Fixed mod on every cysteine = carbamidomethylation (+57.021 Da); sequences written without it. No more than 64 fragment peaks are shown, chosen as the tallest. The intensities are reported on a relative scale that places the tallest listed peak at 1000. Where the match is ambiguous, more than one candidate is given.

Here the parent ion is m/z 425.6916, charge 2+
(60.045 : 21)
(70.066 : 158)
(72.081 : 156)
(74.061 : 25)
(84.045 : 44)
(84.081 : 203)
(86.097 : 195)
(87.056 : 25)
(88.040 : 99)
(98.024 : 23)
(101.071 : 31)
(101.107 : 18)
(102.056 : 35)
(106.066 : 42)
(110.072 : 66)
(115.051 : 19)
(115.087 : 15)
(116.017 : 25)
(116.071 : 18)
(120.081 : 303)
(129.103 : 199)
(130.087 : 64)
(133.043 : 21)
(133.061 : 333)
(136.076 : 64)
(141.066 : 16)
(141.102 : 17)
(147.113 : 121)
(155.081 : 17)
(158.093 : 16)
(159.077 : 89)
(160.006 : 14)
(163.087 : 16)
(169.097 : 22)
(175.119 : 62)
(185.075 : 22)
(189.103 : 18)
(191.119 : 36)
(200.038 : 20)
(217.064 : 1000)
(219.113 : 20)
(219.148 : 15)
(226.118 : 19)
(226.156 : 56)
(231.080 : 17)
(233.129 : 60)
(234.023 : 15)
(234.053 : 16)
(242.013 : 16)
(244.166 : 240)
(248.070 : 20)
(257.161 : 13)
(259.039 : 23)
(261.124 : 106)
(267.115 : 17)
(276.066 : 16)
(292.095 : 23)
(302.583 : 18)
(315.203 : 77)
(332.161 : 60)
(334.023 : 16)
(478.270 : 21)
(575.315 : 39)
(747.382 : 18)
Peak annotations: 244.166 y2 | 84.081 K-NH3 immonium | 129.103 y1-H2O | 70.066 P immonium | 147.113 y1 | 88.040 a1 | 315.203 y3 | 136.076 Y immonium | 130.087 y1-NH3 | 226.156 y2-H2O | 575.315 y5 | 478.270 y4 | 133.043 C(cam) immonium | 248.070 a2 | 101.107 K immonium | 276.066 b2
Peptide call: DCPYAPK
Confidence: high, 99%
Mods: only the fixed ones | Formula: C37H55N9O12S | Cleavages seen: 5 of 6 | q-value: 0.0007 | Taxon: Plasmodium falciparum | Order not shown by the fragments: D1-C2

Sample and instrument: Sample species: Plasmodium falciparum 3D7. Recorded for this sample: genotype: episomal PfRbx1-myc expression; treatment: Myc-Trap immunoprecipitation; extract: anti-Myc immunoprecipitate eluate. Protein digestion was performed with trypsin. Fragmentation: HCD; instrument: Q Exactive HF.